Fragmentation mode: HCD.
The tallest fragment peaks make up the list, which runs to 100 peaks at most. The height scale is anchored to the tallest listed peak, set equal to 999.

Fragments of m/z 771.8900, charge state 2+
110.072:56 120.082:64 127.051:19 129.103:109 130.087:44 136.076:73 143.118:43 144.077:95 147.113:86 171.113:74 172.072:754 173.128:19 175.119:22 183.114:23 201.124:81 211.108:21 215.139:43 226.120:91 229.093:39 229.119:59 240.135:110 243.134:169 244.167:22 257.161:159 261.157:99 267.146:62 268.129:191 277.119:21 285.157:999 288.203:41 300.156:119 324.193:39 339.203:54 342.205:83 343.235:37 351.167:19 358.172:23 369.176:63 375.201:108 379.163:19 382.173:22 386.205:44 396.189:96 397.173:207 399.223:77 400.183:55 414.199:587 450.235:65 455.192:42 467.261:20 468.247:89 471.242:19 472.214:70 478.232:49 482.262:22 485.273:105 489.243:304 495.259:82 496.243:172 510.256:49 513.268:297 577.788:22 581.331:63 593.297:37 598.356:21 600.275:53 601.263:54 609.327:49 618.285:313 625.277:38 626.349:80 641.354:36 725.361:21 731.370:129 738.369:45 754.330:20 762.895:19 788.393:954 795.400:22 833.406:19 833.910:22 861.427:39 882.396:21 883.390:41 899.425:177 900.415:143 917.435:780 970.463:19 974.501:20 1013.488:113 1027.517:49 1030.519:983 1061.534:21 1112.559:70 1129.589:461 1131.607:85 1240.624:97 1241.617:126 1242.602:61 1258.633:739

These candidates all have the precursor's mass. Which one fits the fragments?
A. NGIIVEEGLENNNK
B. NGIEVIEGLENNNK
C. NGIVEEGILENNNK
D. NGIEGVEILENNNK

B, peptide NGIEVIEGLENNNK.

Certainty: confident, 99%
Annotated peaks: y1 at 147.113; y2 at 261.157; y3 at 375.201; y4 at 489.243; y5 at 618.285; y6 at 731.370; y7 at 788.393; y8 at 917.435; y9 at 1030.519; y10 at 1129.589; y11 at 1258.633; b2 at 172.072; b3 at 285.157; b4 at 414.199; b5 at 513.268; b6 at 626.349; y1-H2O at 129.103; y1-NH3 at 130.087; y3-NH3 at 358.172; y4-NH3 at 472.214; y5-H2O at 600.275; y5-NH3 at 601.263; y8-H2O at 899.425; y8-NH3 at 900.415; y9-NH3 at 1013.488; y10-NH3 at 1112.559; y11-H2O at 1240.624; b3-H2O at 267.146; b3-NH3 at 268.129; b4-H2O at 396.189; b4-NH3 at 397.173; b5-H2O at 495.259; b5-NH3 at 496.243; b6-NH3 at 609.327; b7-NH3 at 738.369; a2 at 144.077; a3 at 257.161; a4 at 386.205; a5 at 485.273; a6 at 598.356; parent-H2O^2 at 762.895; internal GI-CO at 143.118; internal GI at 171.113; internal EV-CO at 201.124; internal EV-H2O at 211.108; internal IE-CO at 215.139; internal NN at 229.093; internal EV at 229.119; internal IE at 243.134; internal GIE at 300.156; internal IEV-H2O at 324.193; internal IEV at 342.205; internal GIEV at 399.223; y11-H2O M+1 at 1241.617